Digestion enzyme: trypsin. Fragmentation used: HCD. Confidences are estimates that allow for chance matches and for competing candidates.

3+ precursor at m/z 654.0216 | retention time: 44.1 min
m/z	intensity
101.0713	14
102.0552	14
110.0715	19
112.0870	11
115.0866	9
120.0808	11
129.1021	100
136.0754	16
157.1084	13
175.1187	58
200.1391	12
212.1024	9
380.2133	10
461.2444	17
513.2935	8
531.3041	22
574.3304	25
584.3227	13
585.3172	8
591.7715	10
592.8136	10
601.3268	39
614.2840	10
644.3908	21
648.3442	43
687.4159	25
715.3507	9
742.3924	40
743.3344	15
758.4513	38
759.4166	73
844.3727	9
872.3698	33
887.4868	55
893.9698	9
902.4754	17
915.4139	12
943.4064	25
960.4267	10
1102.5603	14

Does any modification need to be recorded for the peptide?
No reportable modification.

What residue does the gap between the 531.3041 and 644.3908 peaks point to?
A difference of 113.0867 is observed; it matches leucine or isoleucine (L/I), residue mass 113.0841.

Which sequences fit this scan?
RNFILDQTNVSAAAQRR, probability 0.99

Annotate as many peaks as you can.
- 101.0713: imm. Q
- 112.0870: imm. R-17
- 120.0808: imm. F
- 157.1084: y_1-18
- 175.1187: y_1
- 380.2133: b_6(2+)
- 513.2935: b_4-18
- 531.3041: b_4
- 584.3227: y_5-17
- 592.8136: b_10-17(2+)
- 601.3268: b_10(2+)
- 644.3908: b_5
- 648.3442: precursor-17(3+)
- 742.3924: b_6-17
- 759.4166: b_6
- 887.4868: b_7
- 893.9698: y_16-17(2+)
- 902.4754: y_16(2+)
- 1102.5603: b_9

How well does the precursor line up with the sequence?
By calculation the m/z is 654.0206, which means an error of +1.6 ppm.

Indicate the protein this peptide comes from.
Heterogeneous nuclear ribonucleoprotein U (HNRNPU, Q00839), residues 575 to 591.

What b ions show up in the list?
b4, b5, b6, b7, b9 and b10.

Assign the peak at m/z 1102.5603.
m/z 1102.5603 represents b_9, namely the first 9 residues (RNFILDQTN), charge 1+.